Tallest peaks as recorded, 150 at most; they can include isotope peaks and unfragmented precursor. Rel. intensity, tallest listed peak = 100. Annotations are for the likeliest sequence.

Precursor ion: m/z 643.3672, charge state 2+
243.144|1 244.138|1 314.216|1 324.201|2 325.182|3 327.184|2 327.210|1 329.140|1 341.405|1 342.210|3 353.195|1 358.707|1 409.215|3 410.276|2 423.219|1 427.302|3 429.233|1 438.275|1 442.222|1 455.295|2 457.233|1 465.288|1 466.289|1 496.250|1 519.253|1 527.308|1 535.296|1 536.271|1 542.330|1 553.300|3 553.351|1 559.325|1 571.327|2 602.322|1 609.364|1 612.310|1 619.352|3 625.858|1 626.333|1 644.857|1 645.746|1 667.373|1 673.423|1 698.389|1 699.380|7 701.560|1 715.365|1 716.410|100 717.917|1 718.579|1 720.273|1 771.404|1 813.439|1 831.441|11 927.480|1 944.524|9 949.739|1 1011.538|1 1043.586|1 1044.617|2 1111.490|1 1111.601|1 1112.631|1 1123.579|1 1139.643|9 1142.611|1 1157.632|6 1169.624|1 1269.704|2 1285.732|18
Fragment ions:
* 409.215 = y3
* 619.352 = y5
* 716.410 = y6
* 358.707 = y6^2+
* 831.441 = y7
* 944.524 = y8
* 1043.586 = y9
* 1157.632 = y10
* 243.144 = b2
* 342.210 = b3
* 455.295 = b4
* 667.373 = b6
* 1111.601 = b10
* 602.322 = y5-NH3
* 699.380 = y6-NH3
* 813.439 = y7-H2O
* 927.480 = y8-NH3
* 1139.643 = y10-H2O
* 324.201 = b3-H2O
* 325.182 = b3-NH3
* 438.275 = b4-NH3
* 553.300 = b5-NH3
* 314.216 = a3
* 427.302 = a4
* 423.219 = internal IDPP
Rank 1: KNVIDPPIYAR
Confidence: high, 99%
Not ruled out: none in contention
Elemental formula: C59H96N16O16
Explained intensity: 78%
Backbone bonds with an ion: 8 of 10
From protein: EGF-like repeat and discoidin I-like domain-containing protein 3 (EDIL3, O43854)
Location: 444-454
Observed mass: 1284.720 Da
Residues the ladder does not order: P7-I8, Y9-A10

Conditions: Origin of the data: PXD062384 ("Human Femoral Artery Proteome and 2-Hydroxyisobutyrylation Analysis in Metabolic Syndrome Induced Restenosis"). The sample comes from Homo sapiens. Digest: trypsin. Data were collected on timsTOF Pro. Note that fragments of known charge are reported as if singly charged.